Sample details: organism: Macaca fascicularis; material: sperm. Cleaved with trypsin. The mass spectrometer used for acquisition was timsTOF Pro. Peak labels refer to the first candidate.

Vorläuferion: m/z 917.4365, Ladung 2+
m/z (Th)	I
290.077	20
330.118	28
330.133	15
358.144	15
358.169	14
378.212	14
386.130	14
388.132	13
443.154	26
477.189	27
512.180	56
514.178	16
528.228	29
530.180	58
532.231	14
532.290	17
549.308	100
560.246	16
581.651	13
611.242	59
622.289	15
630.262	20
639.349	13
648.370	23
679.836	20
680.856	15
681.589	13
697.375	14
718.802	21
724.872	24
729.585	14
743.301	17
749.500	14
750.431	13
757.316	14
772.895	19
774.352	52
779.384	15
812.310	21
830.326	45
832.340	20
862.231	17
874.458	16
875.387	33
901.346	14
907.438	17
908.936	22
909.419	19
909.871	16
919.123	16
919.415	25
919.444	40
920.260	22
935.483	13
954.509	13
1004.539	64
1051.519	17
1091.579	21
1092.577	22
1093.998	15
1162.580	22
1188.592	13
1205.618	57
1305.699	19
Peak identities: a3+ = 358.14 | internal GSVN = 358.17 | b3+ = 386.13 | b4+ = 443.15 | b5-H2O+ = 512.18 | b5+ = 530.18 | y4-NH3+ = 532.29 | y4+ = 549.31 | b6-H2O+ = 611.24 | y5+ = 648.37 | y14++ = 724.87 | b7+ = 743.30 | y15-NH3++ = 772.90 | b8-H2O+ = 812.31 | b8+ = 830.33 | precursor-NH3++ = 908.94 | y9+ = 1004.54 | y10+ = 1091.58 | y10+ isotope = 1092.58 | y11-NH3+ = 1188.59 | y11+ = 1205.62
Suggested sequence: C[+39.9949]ELGSVNSSPATVINFR, 40%; or none of these, 60%